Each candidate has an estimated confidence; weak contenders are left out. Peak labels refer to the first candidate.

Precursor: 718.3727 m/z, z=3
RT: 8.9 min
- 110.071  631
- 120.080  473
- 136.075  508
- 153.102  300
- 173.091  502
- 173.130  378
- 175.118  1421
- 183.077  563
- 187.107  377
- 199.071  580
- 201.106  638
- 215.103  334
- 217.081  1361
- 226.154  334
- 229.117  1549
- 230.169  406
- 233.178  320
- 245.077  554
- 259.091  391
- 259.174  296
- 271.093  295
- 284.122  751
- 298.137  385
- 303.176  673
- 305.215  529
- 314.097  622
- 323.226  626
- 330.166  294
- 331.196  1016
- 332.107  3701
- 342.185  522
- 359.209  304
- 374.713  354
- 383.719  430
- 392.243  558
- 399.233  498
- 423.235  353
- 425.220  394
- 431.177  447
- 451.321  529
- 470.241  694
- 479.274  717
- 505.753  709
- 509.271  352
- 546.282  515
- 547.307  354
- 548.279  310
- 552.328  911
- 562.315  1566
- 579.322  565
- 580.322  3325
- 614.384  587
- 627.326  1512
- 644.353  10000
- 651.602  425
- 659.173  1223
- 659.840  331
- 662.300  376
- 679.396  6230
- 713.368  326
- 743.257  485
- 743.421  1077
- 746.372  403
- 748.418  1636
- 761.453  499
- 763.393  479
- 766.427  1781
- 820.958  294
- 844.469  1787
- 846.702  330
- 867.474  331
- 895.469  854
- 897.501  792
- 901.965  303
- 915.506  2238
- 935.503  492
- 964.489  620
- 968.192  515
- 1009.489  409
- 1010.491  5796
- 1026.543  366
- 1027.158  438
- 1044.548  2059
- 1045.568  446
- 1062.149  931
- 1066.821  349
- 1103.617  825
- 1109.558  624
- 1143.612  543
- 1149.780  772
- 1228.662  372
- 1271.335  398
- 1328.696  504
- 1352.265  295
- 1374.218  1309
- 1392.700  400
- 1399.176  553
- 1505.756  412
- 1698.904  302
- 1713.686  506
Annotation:
mz,ion
173.091,internal AT
175.118,y(1)
187.107,internal VS
199.071,internal SE-18
215.103,internal DV
217.081,internal SE
229.117,internal VE
245.077,internal ED
303.176,y(2)
305.215,cleaved tag
314.097,internal SED-18
332.107,internal SED
342.185,internal PML
392.243,b(1)
399.233,y(3)-17
431.177,internal VSED
470.241,internal PMLQ
479.274,b(2)
547.307,y(4)
552.328,a(3)
562.315,b(3)-18
580.322,b(3)
627.326,y(5)-17
644.353,y(5)
679.396,b(4)
743.421,y(6)
748.418,b(5)-18
766.427,b(5)
844.469,y(7)
867.474,a(6)
895.469,b(6)
897.501,y(8)-18
915.506,y(8)
1010.491,b(7)
1026.543,y(9)-18
1044.548,y(9)
1109.558,b(8)
1143.612,y(10)
1392.700,b(11)-18
Candidate peptides:
#1 [+304.2071]-SSTVSEDVEATVPMLQR, very high
Modified residues: a TMTpro tag on the N-terminus
Molecular formula: C84[13C]7H154N22[15N]2O33S
Backbone bonds with an ion: 15 of 16
Protein: Volume-regulated anion channel subunit LRRC8A (LRRC8A, Q8IWT6)
Organism: Homo sapiens
Observed mass: 2152.096 Da
Residues the ladder does not order: M14-L15

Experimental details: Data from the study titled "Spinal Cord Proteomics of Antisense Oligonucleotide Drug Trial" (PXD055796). Source organism: Homo sapiens. The sample was digested using trypsin. The mass spectrometer used was Orbitrap Astral, with HCD as the fragmentation method.